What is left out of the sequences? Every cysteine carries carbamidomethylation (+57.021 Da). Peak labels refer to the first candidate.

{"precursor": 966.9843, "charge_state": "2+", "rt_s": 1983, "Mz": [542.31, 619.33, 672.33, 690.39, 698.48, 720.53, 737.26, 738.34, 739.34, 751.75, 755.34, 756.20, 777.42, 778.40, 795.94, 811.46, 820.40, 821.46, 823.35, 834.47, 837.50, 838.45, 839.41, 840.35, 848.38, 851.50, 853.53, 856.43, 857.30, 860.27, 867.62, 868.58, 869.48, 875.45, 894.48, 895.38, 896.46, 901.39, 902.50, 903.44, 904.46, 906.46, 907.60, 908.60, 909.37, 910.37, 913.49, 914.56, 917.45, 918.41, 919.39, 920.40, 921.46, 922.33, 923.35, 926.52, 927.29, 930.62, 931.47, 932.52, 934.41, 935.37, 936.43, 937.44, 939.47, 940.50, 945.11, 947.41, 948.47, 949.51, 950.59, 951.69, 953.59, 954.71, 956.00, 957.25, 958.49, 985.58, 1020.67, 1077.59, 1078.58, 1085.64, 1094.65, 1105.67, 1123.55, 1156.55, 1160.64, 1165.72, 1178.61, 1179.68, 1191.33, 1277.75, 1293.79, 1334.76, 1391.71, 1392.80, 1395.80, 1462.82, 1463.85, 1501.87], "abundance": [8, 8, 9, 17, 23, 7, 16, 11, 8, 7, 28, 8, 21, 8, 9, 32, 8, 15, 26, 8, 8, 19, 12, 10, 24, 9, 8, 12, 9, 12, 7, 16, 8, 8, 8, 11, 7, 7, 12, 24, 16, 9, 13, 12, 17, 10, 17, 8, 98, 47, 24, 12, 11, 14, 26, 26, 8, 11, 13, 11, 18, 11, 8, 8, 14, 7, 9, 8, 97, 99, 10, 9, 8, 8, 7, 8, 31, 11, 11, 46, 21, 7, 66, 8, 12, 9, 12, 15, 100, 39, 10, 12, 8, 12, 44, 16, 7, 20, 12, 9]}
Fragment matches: y7 (619.33), y8 (690.39), y9 (777.42), y10 (848.38), y12 (1020.67), y13 (1077.59), y14 (1178.61), y15 (1277.75), y16 (1334.76), y17 (1391.71), y18 (1462.82), y19 2+ (795.94), y21 2+ (917.45), b5 (542.31), b8 (755.34), b9 (856.43), b10 (913.49), b12 (1085.64), b13 (1156.55), y11-H2O (901.39), y11-NH3 (902.50), y14-H2O (1160.64), b9-H2O (838.45), b10-H2O (895.38), b8 isotope (756.20), y9 isotope (778.40), b10 isotope (914.56), y13 isotope (1078.58), y14 isotope (1179.68), y17 isotope (1392.80), y18 isotope (1463.85)
Leading candidate: VDQQAGGVTGTAASAATAAASK - very high
Modifications: none
Molecular formula: C78H133N25O32
Theoretical neutral mass: 1931.9548 Da
Cleavages seen: 13 of 21
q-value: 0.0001
Protein: Nucleotide-diphospho-sugar transferase domain-containing protein (CHLRE_13g568200v5, A0A2K3CZH1)
Position in protein: 156-177
Observed mass: 1931.954 Da

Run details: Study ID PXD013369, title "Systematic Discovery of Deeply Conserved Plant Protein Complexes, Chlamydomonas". The sample was taken from Chlamydomonas reinhardtii. The sample: run type: fraction series; material: whole cells; fraction: 50. Proteins were proteolysed with trypsin. Fragmentation was done with CID. Fragment m/z values are accurate only to about 0.5.